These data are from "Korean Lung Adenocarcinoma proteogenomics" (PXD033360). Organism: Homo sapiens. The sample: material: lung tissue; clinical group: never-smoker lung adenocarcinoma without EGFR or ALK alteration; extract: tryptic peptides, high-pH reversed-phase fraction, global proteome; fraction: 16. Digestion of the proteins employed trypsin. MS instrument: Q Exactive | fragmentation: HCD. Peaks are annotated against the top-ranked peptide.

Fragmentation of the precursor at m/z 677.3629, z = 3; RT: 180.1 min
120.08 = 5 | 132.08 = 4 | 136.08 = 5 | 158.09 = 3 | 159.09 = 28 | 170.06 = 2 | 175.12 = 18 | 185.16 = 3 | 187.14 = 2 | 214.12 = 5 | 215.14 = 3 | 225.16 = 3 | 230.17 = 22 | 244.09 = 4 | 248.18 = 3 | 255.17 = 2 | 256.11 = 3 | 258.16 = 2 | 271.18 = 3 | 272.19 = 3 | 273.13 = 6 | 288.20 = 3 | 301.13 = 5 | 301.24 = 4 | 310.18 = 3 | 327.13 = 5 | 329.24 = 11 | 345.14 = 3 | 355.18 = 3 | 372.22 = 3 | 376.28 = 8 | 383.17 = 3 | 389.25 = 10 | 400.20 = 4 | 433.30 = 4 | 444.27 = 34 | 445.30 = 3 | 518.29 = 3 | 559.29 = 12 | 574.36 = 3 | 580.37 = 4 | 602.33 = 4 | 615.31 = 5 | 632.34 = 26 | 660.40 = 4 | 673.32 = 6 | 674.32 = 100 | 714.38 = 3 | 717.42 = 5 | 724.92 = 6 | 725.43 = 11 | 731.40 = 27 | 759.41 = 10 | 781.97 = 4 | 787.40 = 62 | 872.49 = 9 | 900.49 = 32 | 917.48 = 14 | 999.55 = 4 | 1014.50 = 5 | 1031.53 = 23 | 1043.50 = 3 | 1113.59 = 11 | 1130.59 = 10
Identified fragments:
- 175.12: y1
- 288.20: y2
- 389.25: y3
- 518.29: y4
- 632.34: y5
- 731.40: y6
- 917.48: y7
- 1031.53: y8
- 1130.59: y9
- 329.24: b1
- 444.27: b2
- 559.29: b3
- 674.32: b4
- 787.40: b5
- 900.49: b6
- 999.55: b7
- 1113.59: b8
- 158.09: y1-NH3
- 271.18: y2-NH3
- 372.22: y3-NH3
- 615.31: y5-NH3
- 714.38: y6-NH3
- 1014.50: y8-NH3
- 301.24: a1
- 759.41: a5
- 872.49: a6
- 187.14: internal TL-CO
- 214.12: internal VN
- 215.14: internal TL
- 244.09: internal NE
- 273.13: internal NW-CO
- 301.13: internal NW
- 327.13: internal NET-H2O
- 345.14: internal NET
- 400.20: internal VNW
- 159.09: imm W
- 230.17: intact tag
Best candidate: [TMT6plex]-VN[Deamidated]DDIIVNWVNETLR
Assignment confidence: 99%
Mods: a TMT 6/10/11-plex tag on the N-terminus and deamidation on N2
Chemical formula: C87[13C]4H145N22[15N]O29
Calculated mass: 2029.0683 Da
Precursor error: -0.7 ppm
Intensity explained: 83%
Backbone bonds with an ion: 14 of 14
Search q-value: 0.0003
Source protein: Plastin-2 (LCP1, P13796)
Protein positions: 516-530
Precursor neutral mass: 2029.067 Da
Order not shown by the fragments: none